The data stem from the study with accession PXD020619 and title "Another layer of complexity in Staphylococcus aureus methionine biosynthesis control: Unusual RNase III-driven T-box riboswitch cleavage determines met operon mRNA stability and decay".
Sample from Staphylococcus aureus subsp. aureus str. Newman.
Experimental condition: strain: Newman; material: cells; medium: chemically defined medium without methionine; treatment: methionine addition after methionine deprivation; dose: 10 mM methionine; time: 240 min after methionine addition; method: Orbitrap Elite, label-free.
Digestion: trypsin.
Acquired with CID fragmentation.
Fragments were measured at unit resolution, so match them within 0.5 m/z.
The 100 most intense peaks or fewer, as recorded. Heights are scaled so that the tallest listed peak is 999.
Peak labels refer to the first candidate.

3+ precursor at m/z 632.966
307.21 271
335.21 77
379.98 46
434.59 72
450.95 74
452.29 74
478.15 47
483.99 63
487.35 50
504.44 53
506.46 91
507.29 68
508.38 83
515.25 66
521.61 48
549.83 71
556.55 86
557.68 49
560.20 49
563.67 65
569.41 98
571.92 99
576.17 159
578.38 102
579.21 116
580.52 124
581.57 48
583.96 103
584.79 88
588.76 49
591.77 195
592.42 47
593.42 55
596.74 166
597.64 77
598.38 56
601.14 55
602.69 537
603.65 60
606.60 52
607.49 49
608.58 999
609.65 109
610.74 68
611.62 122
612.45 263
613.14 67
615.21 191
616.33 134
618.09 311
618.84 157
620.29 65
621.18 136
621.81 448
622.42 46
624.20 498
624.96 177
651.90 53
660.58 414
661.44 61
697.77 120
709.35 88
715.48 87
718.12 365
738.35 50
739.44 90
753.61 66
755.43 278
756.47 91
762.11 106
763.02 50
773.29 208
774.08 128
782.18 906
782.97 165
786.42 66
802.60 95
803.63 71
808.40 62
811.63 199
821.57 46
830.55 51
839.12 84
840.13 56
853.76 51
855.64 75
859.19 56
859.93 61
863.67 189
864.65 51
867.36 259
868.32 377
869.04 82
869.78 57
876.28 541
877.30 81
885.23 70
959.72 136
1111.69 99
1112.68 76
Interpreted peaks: a2 at 307.21; b2 at 335.21; b8-H2O^2 at 506.46; b8^2 at 515.25; y9^2 at 556.55; b4-H2O at 560.20; b9^2 at 571.92; y14^3 at 576.17; b4 at 578.38; y10^2 at 591.77; y11^2 at 660.58; b11^2 at 697.77; b5 at 715.48; y12^2 at 718.12; y6 at 755.43; y6+i at 756.47; b12^2 at 762.11; y13^2 at 782.18; b6 at 786.42; b13-H2O^2 at 802.60; b13^2 at 811.63; y14^2 at 863.67; y7 at 868.32; b14^2 at 876.28; y9 at 1111.69; y9+i at 1112.68
Likeliest peptide: (+57.02)-NYKDHANELNHEVEK (80%)